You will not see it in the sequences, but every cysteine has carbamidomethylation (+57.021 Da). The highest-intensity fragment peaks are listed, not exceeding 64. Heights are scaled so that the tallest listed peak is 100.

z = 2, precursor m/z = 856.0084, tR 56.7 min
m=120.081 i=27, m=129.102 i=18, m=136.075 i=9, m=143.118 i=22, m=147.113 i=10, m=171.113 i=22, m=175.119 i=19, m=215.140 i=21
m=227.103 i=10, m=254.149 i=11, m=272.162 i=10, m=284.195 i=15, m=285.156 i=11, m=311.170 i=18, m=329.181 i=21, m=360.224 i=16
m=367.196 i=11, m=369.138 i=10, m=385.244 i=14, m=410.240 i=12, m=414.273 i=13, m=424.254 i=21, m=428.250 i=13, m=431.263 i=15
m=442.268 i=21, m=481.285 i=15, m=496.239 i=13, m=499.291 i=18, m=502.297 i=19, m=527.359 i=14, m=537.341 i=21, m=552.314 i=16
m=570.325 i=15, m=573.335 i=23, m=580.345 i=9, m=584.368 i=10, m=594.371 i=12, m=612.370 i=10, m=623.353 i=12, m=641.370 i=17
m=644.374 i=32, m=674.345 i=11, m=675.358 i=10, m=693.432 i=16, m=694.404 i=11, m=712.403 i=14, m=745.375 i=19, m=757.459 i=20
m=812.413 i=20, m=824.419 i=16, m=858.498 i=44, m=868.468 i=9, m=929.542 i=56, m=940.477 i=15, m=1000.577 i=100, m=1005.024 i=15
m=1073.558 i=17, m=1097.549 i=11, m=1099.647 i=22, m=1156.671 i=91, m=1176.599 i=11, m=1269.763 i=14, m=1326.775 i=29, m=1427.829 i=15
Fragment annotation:
mz,ion
1000.58,y12
1156.67,y14
929.54,y11
858.50,y10
644.37,y8
1326.78,y16
573.34,y7
143.12,a2
1099.65,y13
171.11,b2
329.18,int TGLG
442.27,b5
215.14,int LT
424.25,b5-H2O
537.34,b6-H2O
757.46,y9
502.30,y6
129.10,y1-H2O
693.43,b8-H2O
360.22,y4
570.33,y14-NH3^2
431.26,y5
284.20,b3
1427.83,y17
385.24,b4
1269.76,y15
414.27,a5
285.16,int AAAA
272.16,y3-NH3
147.11,y1
612.37,b7
Suggested sequence: GILTGLGVAATLAAAAAAAK 99%
PTMs: none; Elemental formula: C76H135N21O23; Calculated mass: 1710.0040 Da; Precursor error: -1.0 ppm; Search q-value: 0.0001; Protein match: Dense granule protein 4 (GRA4, Q27002); Position in protein: 275-294; Measured neutral mass: 1710.002 Da; Stretches of unproven order: G1-I2

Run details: Sample origin: Toxoplasma gondii GT1. Sample conditions: material: tachyzoites. For digestion, trypsin was used. Acquisition instrument: Q Exactive.